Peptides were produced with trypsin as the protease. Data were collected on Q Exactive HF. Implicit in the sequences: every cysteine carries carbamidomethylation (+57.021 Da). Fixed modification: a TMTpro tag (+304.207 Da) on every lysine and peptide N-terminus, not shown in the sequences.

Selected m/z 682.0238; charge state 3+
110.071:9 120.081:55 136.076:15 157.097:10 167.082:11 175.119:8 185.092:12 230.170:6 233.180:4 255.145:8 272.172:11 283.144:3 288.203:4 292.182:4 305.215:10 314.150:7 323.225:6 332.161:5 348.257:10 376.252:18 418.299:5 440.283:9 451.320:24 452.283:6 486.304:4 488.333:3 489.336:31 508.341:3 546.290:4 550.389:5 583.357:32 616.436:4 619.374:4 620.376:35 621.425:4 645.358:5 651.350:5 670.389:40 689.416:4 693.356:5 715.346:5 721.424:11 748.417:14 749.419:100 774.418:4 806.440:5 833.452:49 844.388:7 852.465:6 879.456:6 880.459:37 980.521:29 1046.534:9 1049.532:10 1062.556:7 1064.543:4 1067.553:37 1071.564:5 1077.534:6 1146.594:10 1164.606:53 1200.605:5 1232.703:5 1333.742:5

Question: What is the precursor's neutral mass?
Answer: That works out to 2043.050 Da: (m/z − 1.00728) × 3.

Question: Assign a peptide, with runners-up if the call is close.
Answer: AIMEMPSFYSPTLPR [very high]

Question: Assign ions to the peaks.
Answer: [(120.08, "immonium F"), (136.08, "immonium Y"), (157.10, "int PS-CO"), (167.08, "int PS-H2O"), (175.12, "y1"), (185.09, "int PS"), (255.15, "y2-NH3"), (272.17, "y2"), (292.18, "y5^2+"), (305.22, "intact tag"), (314.15, "int PSF-H2O"), (332.16, "int PSF"), (348.26, "a1"), (376.25, "b1"), (486.30, "y4"), (489.34, "b2"), (583.36, "y5"), (620.38, "b3"), (670.39, "y6"), (721.42, "a4"), (749.42, "b4"), (833.45, "y7"), (852.47, "a5"), (880.46, "b5"), (980.52, "y8"), (1046.53, "b7-H2O"), (1064.54, "b7"), (1067.55, "y9"), (1146.59, "y10-H2O"), (1164.61, "y10")]

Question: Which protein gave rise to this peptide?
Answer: Double-stranded RNA-specific adenosine deaminase (Adar, P55266), residues 425 to 439.